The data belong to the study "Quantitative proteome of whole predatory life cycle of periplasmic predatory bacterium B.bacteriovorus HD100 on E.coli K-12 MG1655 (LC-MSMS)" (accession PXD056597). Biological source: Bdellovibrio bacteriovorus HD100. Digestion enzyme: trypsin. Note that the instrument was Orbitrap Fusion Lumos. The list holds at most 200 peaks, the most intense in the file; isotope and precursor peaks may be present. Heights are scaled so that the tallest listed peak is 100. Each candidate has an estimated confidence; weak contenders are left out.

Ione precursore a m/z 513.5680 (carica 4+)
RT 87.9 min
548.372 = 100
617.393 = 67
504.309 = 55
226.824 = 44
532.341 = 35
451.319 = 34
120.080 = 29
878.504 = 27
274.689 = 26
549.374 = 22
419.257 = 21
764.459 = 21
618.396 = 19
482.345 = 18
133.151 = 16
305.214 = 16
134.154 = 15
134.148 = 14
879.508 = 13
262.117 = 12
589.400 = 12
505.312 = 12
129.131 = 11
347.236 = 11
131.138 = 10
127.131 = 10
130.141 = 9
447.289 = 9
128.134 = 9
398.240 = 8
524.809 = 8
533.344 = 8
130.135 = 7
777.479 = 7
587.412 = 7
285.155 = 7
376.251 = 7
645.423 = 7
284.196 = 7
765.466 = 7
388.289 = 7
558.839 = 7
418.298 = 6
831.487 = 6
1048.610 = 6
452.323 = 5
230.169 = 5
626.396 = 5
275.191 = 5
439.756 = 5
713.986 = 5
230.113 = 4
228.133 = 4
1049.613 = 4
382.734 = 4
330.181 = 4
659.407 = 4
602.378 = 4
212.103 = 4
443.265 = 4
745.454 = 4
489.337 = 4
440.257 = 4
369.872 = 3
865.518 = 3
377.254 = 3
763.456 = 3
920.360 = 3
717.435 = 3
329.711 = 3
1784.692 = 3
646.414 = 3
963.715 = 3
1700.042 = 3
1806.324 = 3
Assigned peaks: y1 = 451.319; y2 = 548.372; y2^2+ = 274.689; y4 = 777.479; b1 = 376.251; b2 = 447.289; b3 = 504.309; b4 = 617.393; b5 = 764.459; b6 = 878.504; b8 = 1048.610; y3-NH3 = 659.407; a4 = 589.400; internal-TQ-H2O = 212.103; internal-NI = 228.133; internal-TQ = 230.113; internal-FN = 262.117; internal-IGL = 284.196; internal-NIG = 285.155; internal-NIGL = 398.240; immonium F = 120.080; whole tag = 305.214; reporter = 127.131; reporter = 128.134; reporter = 129.131; reporter = 130.135; reporter = 130.141; reporter = 131.138; reporter = 133.151; reporter = 134.148; reporter = 134.154; y2^2+ iso1 = 275.191; b1 iso1 = 377.254; y1 iso1 = 452.323; b3 iso1 = 505.312; y2 iso1 = 549.374; b4 iso1 = 618.396; b5 iso1 = 765.466; b6 iso1 = 879.508; b8 iso1 = 1049.613
Suggested sequence: (tmtpro)-AAGIFNIGLITQPK(tmtpro)
Confidence: 99%
Modified residues: a TMTpro tag on the N-terminus and a TMTpro tag on K14 | Monoisotopic mass: 2050.2436 Da | Share of listed intensity explained: 71% | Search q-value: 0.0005 | Protein: Adventurous gliding motility protein V (aglV, Q6MRB0) | Protein positions: 123-136 | Organism: Bdellovibrio bacteriovorus | Residues the ladder does not order: I7-G8, T11-Q12